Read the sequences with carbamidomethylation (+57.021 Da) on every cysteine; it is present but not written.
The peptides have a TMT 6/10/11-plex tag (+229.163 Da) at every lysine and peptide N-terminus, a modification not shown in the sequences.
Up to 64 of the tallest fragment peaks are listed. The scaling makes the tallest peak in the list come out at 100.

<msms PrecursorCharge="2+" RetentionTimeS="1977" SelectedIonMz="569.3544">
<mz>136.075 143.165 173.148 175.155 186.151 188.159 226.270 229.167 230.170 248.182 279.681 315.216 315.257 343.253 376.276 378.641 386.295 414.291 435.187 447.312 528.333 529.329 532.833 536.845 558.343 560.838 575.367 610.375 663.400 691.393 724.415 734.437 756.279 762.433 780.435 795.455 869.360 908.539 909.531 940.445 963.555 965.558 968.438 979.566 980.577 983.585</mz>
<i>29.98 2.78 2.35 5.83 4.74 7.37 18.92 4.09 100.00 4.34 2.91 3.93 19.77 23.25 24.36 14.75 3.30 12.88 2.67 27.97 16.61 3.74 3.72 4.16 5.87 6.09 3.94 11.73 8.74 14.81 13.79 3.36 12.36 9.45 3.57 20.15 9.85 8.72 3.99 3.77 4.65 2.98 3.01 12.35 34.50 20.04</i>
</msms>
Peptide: IAGGFSK [0.80]; or something unlisted [0.20]
Annotated peaks:
m/z 230.170: tag ion
m/z 315.257: a1
m/z 343.253: b1
m/z 376.276: y1
m/z 386.295: a2
m/z 414.291: b2
m/z 528.333: b4
m/z 560.838: precursor-NH3 2+
m/z 610.375: y3
m/z 724.415: y5
m/z 734.437: a6
m/z 762.433: b6
m/z 795.455: y6

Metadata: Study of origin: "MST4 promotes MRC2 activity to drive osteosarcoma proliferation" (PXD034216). The sample material stems from Homo sapiens. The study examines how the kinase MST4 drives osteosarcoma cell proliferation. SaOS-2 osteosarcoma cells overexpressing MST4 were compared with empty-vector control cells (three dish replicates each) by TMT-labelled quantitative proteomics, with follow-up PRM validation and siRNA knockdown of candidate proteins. Conditions of this sample: strain: SaOS-2; material: osteosarcoma cells; tmt mix: MST4 overexpression and empty vector control, three replicates each. Proteins were cut into peptides with trypsin. How were the spectra acquired? On Orbitrap Fusion, using HCD.